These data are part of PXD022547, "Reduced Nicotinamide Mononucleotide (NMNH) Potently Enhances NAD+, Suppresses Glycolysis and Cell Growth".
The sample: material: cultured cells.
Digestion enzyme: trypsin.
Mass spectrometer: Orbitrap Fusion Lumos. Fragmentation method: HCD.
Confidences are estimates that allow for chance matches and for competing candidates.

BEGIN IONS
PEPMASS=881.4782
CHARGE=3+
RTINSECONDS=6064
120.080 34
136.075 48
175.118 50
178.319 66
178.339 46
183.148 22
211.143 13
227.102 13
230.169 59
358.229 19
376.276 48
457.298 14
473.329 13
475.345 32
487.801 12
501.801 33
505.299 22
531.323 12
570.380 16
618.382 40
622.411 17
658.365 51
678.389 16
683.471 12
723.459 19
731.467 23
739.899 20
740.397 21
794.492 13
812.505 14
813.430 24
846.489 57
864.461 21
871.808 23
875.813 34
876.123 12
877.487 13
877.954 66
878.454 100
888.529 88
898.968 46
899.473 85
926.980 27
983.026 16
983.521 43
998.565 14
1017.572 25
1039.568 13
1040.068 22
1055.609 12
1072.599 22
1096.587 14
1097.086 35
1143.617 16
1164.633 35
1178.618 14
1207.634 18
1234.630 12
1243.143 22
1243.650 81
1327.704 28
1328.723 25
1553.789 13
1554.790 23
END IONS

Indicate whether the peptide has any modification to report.
Yes. Present: a TMT 6/10/11-plex tag on the N-terminus.

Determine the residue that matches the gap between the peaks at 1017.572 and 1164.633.
The residue matching the gap of 147.061 is phenylalanine (F), residue mass 147.068.

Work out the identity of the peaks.
120.080 = imm(F); 136.075 = imm(Y); 175.118 = y_1; 183.148 = int. PI-CO; 211.143 = int. PI; 227.102 = int. PE; 230.169 = cleaved tag; 358.229 = b_2; 501.801 = b_7 2+; 505.299 = b_3; 618.382 = b_4; 658.365 = b_10 2+; 678.389 = y_5; 731.467 = b_5; 739.899 = b_11 2+; 740.397 = b_11 2+ M+1; 813.430 = b_12 2+; 846.489 = b_6; 875.813 = parent-NH3 3+; 877.954 = b_13 2+; 878.454 = b_13 2+ M+1; 888.529 = y_7; 898.968 = y_14 2+; 899.473 = y_14 2+ M+1; 983.026 = b_15 2+; 1017.572 = y_8; 1039.568 = b_16 2+; 1040.068 = b_16 2+ M+1; 1072.599 = b_8-NH3; 1096.587 = b_17 2+; 1097.086 = b_17 2+ M+1; 1164.633 = y_9; 1178.618 = y_19 2+; 1327.704 = y_10; 1553.789 = y_12; 1554.790 = y_12 M+1

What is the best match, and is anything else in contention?
(+229.16)-GAFLIDRSPEYFEPILNYLR (prob. 0.99)

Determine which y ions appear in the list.
y1, y5, y7, y8, y9, y10, y12, y14 and y19.

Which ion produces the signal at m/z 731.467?
m/z 731.467 = b_5; the first 5 residues (GAFLI), charge 1+.

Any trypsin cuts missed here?
1 in total, after R7.